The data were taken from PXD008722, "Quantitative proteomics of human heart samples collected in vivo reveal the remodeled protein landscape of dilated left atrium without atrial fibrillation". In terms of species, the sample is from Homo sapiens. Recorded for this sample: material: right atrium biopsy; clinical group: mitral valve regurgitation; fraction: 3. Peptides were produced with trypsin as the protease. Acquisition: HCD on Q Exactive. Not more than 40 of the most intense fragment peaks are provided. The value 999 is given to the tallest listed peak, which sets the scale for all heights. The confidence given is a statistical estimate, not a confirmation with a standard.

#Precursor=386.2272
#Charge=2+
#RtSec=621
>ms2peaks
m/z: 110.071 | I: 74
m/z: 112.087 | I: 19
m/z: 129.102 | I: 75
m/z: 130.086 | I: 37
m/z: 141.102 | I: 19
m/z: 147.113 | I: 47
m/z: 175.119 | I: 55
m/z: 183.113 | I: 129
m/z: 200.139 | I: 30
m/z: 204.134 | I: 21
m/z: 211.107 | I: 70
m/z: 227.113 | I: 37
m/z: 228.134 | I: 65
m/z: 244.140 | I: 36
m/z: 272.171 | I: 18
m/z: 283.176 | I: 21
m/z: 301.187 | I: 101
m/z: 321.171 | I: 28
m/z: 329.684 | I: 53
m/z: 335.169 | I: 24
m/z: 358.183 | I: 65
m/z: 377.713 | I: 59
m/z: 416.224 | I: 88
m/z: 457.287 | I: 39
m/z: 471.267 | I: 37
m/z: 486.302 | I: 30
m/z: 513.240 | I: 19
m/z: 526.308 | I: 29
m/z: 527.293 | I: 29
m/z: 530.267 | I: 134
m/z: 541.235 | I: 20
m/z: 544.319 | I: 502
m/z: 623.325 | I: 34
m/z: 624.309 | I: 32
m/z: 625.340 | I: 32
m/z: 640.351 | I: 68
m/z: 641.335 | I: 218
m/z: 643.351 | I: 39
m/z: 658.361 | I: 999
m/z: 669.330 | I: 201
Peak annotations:
mz,ion
147.113,y1 +K
204.134,y2 +G
301.187,y3 +P
457.287,y4 +R
544.319,y5 +S
658.361,y6 +N
329.684,y6++
228.134,b2 +LN
471.267,b4 +SR
625.340,b6 +PG
129.102,y1-H2O
130.086,y1-NH3
283.176,y3-H2O
526.308,y5-H2O
527.293,y5-NH3
640.351,y6-H2O
641.335,y6-NH3
321.171,y6-NH3++
211.107,b2-NH3
200.139,a2
377.713,precursor-NH3++
244.140,SR internal
358.183,NSR internal
112.087,R-NH3 immonium
Rank 1: LNSRPGK - 0.99
Elemental formula: C32H58N12O10
Error: -0.1 ppm
Bonds covered: 6 of 6
Source protein: Prostaglandin reductase 2 (PTGR2, Q8N8N7)
Organism: Homo sapiens
Residues the ladder does not order: none